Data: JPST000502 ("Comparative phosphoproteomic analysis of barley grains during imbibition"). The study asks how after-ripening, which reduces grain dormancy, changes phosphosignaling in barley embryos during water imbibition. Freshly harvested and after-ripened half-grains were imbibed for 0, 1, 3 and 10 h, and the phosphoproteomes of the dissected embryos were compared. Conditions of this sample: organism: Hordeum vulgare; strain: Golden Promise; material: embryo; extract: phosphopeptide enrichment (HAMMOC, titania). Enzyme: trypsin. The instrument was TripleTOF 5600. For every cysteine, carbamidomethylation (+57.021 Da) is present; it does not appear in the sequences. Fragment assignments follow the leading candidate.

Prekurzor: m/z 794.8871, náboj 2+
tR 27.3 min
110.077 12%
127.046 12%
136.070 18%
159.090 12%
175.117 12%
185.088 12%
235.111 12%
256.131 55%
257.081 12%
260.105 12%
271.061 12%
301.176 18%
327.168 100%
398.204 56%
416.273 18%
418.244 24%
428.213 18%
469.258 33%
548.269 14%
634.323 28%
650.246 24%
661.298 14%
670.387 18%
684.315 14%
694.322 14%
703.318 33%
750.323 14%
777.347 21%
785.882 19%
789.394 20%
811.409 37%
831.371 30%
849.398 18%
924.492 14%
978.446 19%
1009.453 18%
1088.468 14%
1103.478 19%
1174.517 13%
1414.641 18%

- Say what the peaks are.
  - 175.117: y1
- 418.244: y3
- 849.398: y8
- 978.446: y9
- 185.088: b2
- 256.131: b3
- 327.168: b4
- 398.204: b5
- 811.409: b10
- 1414.641: b16
- 1103.478: y11-NH3
- 1174.517: y12-NH3
- 694.322: y15-NH3++
- 785.882: precursor-H2O++

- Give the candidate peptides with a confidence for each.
  (ac)-AAAAAAAAEASSADSRR
Match confidence: 99%

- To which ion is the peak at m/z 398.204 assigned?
  m/z 398.204, ion b5, the first 5 residues (AAAAA), charge 1+.

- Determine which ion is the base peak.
  That peak, m/z 327.168, is b4: the first 4 residues (AAAA), charge 1+.

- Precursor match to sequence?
  A theoretical m/z of 794.8873 puts the error at -0.3 ppm.

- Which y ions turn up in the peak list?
  y1, y3, y8 and y9.